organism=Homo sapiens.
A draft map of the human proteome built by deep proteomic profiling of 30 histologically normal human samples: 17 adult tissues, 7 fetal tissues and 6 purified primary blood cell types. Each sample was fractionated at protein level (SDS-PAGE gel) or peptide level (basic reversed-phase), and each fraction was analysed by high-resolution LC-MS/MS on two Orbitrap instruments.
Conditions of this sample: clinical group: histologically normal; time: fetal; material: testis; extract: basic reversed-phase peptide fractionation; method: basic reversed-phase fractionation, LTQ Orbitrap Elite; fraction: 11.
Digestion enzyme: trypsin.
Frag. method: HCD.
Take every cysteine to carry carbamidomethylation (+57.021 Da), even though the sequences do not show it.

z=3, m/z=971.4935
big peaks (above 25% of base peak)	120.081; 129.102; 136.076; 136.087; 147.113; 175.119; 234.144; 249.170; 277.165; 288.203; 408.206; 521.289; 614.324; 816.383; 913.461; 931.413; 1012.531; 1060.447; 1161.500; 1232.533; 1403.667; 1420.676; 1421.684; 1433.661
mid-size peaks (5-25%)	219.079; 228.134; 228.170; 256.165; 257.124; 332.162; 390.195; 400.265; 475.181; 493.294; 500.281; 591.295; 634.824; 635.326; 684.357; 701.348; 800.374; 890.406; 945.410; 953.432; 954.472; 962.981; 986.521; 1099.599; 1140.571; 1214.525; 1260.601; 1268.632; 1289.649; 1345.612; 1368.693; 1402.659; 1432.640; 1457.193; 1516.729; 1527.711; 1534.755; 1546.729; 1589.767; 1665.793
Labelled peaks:
mz,ion
175.12,y1
288.20,y2
500.28,y4
614.32,y5
816.38,y7
931.41,y8
1060.45,y9
1161.50,y10
1232.53,y11
1345.61,y12
1432.64,y13
800.37,b7
913.46,b8
1012.53,b9
1140.57,b10
1268.63,b11
634.82,b11++
684.36,b12++
1214.53,y11-H2O
1527.71,y14-H2O
635.33,b11++ M+1
Leading candidate: KPSETQELVQQVLSLATQ(+0.98)DSDNPDLR
ID confidence: 0.99
Close rivals: nothing close
Mods: deamidation on Q18
Formula: C122H202N34O48
Precursor error: +6.0 ppm
Matched intensity: 34%
Cleavages seen: 17 of 25
Protein match: AP-2 complex subunit beta (AP2B1, P63010)
Observed mass: 2911.459 Da
Order not fixed by the main ion series: K1-E7, S20-D21, P23-D24